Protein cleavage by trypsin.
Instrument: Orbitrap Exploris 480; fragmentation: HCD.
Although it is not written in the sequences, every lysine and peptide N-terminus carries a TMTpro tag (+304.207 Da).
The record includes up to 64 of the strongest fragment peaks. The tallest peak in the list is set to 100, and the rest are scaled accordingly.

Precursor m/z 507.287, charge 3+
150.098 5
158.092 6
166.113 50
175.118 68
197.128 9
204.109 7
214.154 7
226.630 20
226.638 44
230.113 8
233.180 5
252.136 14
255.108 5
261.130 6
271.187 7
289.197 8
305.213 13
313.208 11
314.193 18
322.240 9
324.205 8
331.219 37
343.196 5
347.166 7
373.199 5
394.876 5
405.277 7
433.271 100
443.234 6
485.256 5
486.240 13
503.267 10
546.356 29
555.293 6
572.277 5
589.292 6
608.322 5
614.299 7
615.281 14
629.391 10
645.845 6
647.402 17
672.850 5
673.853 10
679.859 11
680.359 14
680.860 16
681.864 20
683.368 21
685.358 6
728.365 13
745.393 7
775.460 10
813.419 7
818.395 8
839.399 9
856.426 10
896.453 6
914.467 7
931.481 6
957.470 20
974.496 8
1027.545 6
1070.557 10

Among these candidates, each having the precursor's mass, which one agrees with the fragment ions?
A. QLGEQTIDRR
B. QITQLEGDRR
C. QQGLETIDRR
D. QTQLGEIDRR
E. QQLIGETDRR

Chosen: B (QITQLEGDRR).

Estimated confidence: 99%
Annotated peaks:
- 175.118: y1
- 331.219: y2
- 166.113: y2++
- 503.267: y4
- 252.136: y4++
- 745.393: y6
- 373.199: y6++
- 974.496: y8
- 433.271: b1
- 546.356: b2
- 647.402: b3
- 775.460: b4
- 158.092: y1-NH3
- 313.208: y2-H2O
- 314.193: y2-NH3
- 485.256: y4-H2O
- 486.240: y4-NH3
- 614.299: y5-H2O
- 615.281: y5-NH3
- 728.365: y6-NH3
- 856.426: y7-NH3
- 957.470: y8-NH3
- 1070.557: y9-NH3
- 629.391: b3-H2O
- 405.277: a1
- 230.113: TQ internal
- 343.196: ITQ internal
- 305.213: tag ion